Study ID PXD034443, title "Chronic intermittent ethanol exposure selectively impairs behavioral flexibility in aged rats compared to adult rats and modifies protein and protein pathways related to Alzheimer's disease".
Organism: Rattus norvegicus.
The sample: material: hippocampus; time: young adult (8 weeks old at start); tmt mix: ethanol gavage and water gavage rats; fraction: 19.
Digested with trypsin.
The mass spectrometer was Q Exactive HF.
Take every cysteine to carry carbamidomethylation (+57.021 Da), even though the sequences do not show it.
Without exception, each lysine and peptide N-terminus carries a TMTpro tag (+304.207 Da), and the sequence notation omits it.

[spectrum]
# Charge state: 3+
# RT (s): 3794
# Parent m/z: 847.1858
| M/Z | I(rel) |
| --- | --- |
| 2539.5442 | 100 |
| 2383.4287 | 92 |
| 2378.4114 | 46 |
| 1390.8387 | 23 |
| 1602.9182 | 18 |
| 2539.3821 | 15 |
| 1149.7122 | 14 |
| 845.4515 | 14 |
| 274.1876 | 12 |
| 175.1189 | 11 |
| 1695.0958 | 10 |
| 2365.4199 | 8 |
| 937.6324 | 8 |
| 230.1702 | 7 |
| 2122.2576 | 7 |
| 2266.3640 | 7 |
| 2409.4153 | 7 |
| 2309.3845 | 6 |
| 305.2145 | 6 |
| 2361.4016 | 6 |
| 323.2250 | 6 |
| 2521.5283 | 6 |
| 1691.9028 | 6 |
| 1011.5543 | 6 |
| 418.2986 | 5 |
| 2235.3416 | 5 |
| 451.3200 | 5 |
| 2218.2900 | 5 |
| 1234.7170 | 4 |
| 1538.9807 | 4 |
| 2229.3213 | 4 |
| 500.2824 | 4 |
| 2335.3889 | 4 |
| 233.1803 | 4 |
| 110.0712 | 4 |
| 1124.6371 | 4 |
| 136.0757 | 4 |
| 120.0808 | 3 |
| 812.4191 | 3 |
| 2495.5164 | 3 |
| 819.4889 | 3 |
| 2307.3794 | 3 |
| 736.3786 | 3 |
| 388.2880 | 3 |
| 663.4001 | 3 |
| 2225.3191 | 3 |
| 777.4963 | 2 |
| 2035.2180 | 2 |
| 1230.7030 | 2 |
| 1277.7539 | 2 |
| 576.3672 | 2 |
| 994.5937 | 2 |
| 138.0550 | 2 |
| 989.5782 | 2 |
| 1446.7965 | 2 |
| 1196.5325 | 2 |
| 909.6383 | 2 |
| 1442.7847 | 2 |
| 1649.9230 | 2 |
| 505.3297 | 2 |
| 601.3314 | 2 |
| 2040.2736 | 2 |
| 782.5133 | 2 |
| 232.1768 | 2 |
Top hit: LSKPDLKPFTPEVR (99%)
Mods: only the fixed ones | Mass error: +0.0 ppm | Backbone bonds with an ion: 10 of 13 | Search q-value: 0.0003 | Neutral mass: 2538.536 Da
Annotated peaks: immonium F 120.0808, y_1 175.1189, y_2 274.1876, tag ion 305.2145, b_1 418.2986, y_4 500.2824, b_2 505.3297, y_5 601.3314, y_7 845.4515, a_3 909.6383, b_3 937.6324, b_5 1149.7122, y_8 1277.7539, y_9 1390.8387, y_11 1602.9182, b_7 1695.0958, y_12 2035.2180, b_10 2040.2736, y_13 2122.2576, b_12 2266.3640, b_13 2365.4199, parent 2539.5442